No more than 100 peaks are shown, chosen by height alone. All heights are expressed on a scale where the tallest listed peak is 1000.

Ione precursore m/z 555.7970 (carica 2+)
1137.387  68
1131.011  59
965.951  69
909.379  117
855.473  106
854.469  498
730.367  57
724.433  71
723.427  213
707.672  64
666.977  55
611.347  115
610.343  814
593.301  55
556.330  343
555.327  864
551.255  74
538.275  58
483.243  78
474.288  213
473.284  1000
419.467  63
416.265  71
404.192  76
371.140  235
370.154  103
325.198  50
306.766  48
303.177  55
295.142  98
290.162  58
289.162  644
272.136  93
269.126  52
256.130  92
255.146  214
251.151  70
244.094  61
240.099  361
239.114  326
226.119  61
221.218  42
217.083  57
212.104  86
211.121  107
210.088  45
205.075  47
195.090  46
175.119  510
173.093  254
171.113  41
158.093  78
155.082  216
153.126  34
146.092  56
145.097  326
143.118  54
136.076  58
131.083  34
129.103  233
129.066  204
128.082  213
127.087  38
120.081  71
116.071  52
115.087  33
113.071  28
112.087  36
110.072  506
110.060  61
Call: QQMLHGLQR - 0.99
Bonds covered: 7 of 8; Protein's organism: Homo sapiens; Stretches of unproven order: none
Peak labels: y1 at 175.119 | y2 at 303.177 | y3 at 416.265 | y4 at 473.284 | y5 at 610.343 | y6 at 723.427 | y7 at 854.469 | y1-NH3 at 158.093 | b2-H2O at 239.114 | b2-NH3 at 240.099 | b3-H2O at 370.154 | b3-NH3 at 371.140 | b4-H2O at 483.243 | internal GL-CO at 143.118 | internal GL at 171.113 | internal HG at 195.090 | internal LH at 251.151 | imm(H) at 110.072 | imm(R-NH3) at 112.087 | y4+i at 474.288 | y5+i at 611.347 | y6+i at 724.433 | y7+i at 855.473

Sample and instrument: Organism: Homo sapiens. Precursors were fragmented using HCD.